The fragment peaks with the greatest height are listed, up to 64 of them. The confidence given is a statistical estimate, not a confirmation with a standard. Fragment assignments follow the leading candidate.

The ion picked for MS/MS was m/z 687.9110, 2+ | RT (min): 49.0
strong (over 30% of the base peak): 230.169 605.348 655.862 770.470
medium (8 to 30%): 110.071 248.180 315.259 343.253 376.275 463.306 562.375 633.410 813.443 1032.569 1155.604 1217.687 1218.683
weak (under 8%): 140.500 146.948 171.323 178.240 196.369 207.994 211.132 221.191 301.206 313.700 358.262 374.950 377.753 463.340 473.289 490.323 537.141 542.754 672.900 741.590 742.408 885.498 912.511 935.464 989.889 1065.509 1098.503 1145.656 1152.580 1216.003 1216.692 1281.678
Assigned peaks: 376.28 is y1, 463.31 is y2, 562.38 is y3, 633.41 is y4, 770.47 is y5, 885.50 is y6, 1032.57 is y7, 343.25 is b1, 490.32 is b2, 605.35 is b3, 742.41 is b4, 813.44 is b5, 912.51 is b6, 358.26 is y1-H2O, 315.26 is a1, 110.07 is imm. H, 230.17 is tag ion
ID: (tmt)-LFDHAVSK(tmt)
Chance of being right: 99%
Formula: C58[13C]8H105N13[15N]2O16
Theoretical neutral mass: 1373.8073 Da
Precursor mass error: +0.1 ppm
Explained intensity: 49%
Protein's organism: Felis catus
Precursor neutral mass: 1373.807 Da

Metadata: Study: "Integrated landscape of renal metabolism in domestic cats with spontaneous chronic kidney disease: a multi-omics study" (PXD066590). organism=Felis catus. Sample conditions: material: kidney cortex. The proteins underwent trypsin digestion. Measured on Orbitrap Fusion Lumos.